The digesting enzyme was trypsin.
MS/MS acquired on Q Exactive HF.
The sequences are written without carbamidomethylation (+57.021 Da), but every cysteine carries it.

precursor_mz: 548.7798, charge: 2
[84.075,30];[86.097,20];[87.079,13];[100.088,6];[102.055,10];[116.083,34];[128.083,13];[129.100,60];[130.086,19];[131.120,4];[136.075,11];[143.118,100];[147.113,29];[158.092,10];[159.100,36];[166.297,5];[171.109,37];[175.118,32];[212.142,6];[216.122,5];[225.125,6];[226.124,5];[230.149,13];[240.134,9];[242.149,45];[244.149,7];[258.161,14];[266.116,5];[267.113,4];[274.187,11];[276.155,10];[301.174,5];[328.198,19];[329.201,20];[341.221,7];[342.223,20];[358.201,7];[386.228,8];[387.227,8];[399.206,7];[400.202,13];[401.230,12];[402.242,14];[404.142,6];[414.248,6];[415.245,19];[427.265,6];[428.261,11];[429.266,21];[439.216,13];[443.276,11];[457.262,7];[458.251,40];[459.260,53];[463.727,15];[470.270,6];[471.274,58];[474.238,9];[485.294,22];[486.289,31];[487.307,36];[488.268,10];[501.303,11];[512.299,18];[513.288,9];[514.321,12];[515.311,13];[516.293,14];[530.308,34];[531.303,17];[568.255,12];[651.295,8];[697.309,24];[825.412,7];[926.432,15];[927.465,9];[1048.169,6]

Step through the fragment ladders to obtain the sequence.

Precursor m/z 548.7798 at 2+ works out to 1095.545 Da neutral mass.

y series from the C-terminal end, starting value H2O + H+ (19.018):
y1 147.113: +128.095 = K
y2 276.155: +129.042 = E
y3 439.216: +163.061 = Y
y4 568.255: +129.039 = E
y5 697.309: +129.054 = E
y6 825.412: +128.103 = K
Remaining mass between the last y ion and MH+: 271.14 = perhaps D + R (order unknown)

These steps get as far as [271.14 Da]KEEYEK, leaving the gaps open.

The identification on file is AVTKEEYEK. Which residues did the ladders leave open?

271.14 Da is AVT, whose residues add up to 271.153.
Total: 1095.545 Da calculated, 1095.545 Da from the precursor.

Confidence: 99%
Assignments: 143.118: a2+ | 171.109: b2+ | 147.113: y1+ | 697.309: y5+ | 130.086: y1-NH3+ | 463.727: y7++ | 926.432: y7+ | 439.216: y3+ | 568.255: y4+ | 136.075: immonium Y | 276.155: y2+ | 102.055: immonium E | 825.412: y6+